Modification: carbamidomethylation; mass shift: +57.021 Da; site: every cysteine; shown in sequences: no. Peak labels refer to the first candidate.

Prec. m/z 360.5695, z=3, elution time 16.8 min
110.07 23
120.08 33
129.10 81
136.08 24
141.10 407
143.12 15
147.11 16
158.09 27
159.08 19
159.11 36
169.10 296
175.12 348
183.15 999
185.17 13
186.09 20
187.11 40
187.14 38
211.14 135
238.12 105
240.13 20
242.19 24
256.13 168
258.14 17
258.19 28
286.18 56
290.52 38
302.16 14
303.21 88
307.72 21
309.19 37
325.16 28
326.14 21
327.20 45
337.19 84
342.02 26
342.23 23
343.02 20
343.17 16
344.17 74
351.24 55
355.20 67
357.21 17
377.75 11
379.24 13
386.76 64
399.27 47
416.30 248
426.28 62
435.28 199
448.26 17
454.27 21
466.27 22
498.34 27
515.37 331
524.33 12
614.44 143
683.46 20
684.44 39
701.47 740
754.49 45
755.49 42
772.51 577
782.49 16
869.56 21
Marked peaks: 175.12 y1, 303.21 y2, 416.30 y3, 515.37 y4, 258.19 y4++, 614.44 y5, 307.72 y5++, 701.47 y6, 351.24 y6++, 772.51 y7, 386.76 y7++, 869.56 y8, 435.28 y8++, 290.52 y8+++, 211.14 b2, 379.24 b4, 466.27 b5, 158.09 y1-NH3, 286.18 y2-NH3, 399.27 y3-NH3, 498.34 y4-NH3, 683.46 y6-H2O, 684.44 y6-NH3, 342.23 y6-H2O++, 754.49 y7-H2O, 755.49 y7-NH3, 377.75 y7-H2O++, 426.28 y8-H2O++, 448.26 b5-H2O, 183.15 a2, 141.10 int(PA-CO), 159.08 int(AS), 159.11 int(SV-CO), 169.10 int(PA), 187.11 int(SV), 238.12 int(PAS-H2O), 240.13 int(ASV-H2O), 242.19 int(LK), 256.13 int(PAS), 258.14 int(ASV), 355.20 int(PASV), 357.21 int(ASVV), 454.27 int(PASVV)
Interpretation: PIPASVVLKR (confidence 90%); or LPPKDLRIK (confidence 5%)
The evidence is split between these peptides.
Modified residues: none
Theoretical neutral mass: 1078.6863 Da
Precursor error: +0.4 ppm
Bonds covered: 8 of 9
Order not fixed by the main ion series: P1-I2

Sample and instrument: Organism(s): Homo sapiens. Proteins were proteolysed with trypsin. Instrument used: Orbitrap Fusion Lumos.